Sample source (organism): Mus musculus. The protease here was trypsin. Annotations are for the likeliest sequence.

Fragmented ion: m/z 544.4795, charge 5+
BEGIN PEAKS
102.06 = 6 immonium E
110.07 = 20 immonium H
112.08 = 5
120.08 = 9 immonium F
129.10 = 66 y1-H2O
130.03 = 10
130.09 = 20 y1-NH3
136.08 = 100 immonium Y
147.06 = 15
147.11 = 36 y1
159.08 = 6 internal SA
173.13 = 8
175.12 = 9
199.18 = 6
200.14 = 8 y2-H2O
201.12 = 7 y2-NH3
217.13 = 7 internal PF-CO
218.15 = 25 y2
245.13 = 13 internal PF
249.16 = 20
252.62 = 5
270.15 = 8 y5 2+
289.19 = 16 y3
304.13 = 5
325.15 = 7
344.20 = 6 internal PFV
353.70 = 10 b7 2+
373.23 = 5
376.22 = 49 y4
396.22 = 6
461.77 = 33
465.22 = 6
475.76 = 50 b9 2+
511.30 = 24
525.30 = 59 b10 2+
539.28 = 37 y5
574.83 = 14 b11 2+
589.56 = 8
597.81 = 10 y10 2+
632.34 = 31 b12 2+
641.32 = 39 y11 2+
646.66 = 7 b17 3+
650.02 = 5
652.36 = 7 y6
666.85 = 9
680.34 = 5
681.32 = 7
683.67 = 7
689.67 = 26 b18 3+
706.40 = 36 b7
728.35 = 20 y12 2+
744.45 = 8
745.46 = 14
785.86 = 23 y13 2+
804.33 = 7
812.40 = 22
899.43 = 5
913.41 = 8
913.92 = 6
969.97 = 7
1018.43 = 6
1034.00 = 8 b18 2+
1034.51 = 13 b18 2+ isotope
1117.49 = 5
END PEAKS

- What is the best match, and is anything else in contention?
  #1 KLGAQAHPFVVDC[Propionamide]SQREEIYSAAK 0.90

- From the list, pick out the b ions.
  b7, b9, b10, b11, b12, b17 and b18.

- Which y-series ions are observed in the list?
  y1, y2, y3, y4, y5, y6, y10, y11, y12 and y13.

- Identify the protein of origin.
  Estradiol 17-beta-dehydrogenase 11 (Hsd17b11, Q9EQ06), residues 82 to 105.